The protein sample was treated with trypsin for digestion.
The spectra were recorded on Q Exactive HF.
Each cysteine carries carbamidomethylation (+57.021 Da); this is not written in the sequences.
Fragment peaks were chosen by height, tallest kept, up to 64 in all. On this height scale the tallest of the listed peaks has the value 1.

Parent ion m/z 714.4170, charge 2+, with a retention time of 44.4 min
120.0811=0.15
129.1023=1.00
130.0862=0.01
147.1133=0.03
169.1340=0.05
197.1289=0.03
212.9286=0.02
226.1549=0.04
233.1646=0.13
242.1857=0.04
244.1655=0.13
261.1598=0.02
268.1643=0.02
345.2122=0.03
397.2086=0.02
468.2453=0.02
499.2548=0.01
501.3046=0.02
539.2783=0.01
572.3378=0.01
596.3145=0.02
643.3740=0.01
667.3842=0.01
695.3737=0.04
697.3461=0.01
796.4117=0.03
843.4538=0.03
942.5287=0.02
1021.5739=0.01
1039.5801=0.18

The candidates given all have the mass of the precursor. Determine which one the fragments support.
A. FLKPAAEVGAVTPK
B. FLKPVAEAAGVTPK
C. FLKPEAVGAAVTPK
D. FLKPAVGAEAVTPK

B
Count of matched b and y ions: 7 for A, 10 for B, 7 for C and 6 for D.

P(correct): 0.99
Fragment assignments: 120.0811 is Imm-F; 129.1023 is y1-H2O; 130.0862 is y1-NH3; 147.1133 is y1; 226.1549 is y2-H2O; 233.1646 is a2; 244.1655 is y2; 261.1598 is b2; 268.1643 is int PVA; 345.2122 is y3; 397.2086 is int PVAE; 468.2453 is int PVAEA; 501.3046 is y5; 539.2783 is int PVAEAA; 572.3378 is y6; 643.3740 is y7; 843.4538 is y9; 942.5287 is y10; 1021.5739 is y11-H2O; 1039.5801 is y11